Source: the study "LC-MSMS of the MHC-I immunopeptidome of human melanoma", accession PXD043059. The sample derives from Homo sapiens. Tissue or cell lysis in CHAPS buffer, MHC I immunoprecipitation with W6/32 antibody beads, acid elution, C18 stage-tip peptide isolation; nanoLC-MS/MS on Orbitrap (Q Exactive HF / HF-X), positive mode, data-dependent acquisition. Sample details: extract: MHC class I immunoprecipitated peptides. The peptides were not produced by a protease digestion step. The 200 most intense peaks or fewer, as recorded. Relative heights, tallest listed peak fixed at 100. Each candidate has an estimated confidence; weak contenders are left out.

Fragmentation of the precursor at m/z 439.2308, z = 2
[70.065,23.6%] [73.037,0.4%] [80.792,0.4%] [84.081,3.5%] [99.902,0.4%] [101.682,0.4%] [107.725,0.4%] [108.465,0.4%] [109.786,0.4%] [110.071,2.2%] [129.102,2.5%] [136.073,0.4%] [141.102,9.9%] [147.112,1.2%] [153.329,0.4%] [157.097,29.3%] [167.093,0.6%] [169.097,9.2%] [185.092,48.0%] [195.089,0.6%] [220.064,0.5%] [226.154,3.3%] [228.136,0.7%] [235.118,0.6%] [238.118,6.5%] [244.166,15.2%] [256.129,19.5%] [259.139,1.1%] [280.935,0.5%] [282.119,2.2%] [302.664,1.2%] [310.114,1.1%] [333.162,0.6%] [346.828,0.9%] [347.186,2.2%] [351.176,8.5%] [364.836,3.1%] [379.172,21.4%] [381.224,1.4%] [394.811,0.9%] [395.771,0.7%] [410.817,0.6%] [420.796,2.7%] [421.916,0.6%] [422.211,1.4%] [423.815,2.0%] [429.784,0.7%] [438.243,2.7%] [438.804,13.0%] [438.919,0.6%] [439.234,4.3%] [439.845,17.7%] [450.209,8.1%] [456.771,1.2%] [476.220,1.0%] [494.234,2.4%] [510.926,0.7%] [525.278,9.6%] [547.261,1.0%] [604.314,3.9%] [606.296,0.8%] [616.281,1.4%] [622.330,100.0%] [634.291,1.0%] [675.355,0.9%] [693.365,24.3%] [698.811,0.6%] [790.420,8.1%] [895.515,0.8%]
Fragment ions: 147.112 [y1], 244.166 [y2], 381.224 [y3], 525.278 [y5], 622.330 [y6], 693.365 [y7], 347.186 [y7++], 790.420 [y8], 185.092 [b2], 256.129 [b3], 634.291 [b7], 129.102 [y1-H2O], 226.154 [y2-H2O], 604.314 [y6-H2O], 302.664 [y6-H2O++], 675.355 [y7-H2O], 238.118 [b3-H2O], 616.281 [b7-H2O], 157.097 [a2], 228.136 [a3], 606.296 [a7], 141.102 [internal PA-CO], 167.093 [internal GH-CO], 169.097 [internal PA], 195.089 [internal GH], 235.118 [internal HP], 282.119 [internal SGH], 379.172 [internal PSGH], 547.261 [internal PAPSGH], 70.065 [imm P], 84.081 [imm K-NH3], 110.071 [imm H]
ID: SPAPSGHPK (very high, 99%)
Mods: none
Chemical formula: C38H60N12O12
Bonds covered: 7 of 8
Protein: Opioid growth factor receptor (OGFR, Q9NZT2)
Location: 484-492
Taxon: Homo sapiens
Measured neutral mass: 876.447 Da
Order not fixed by the main ion series: S5-G6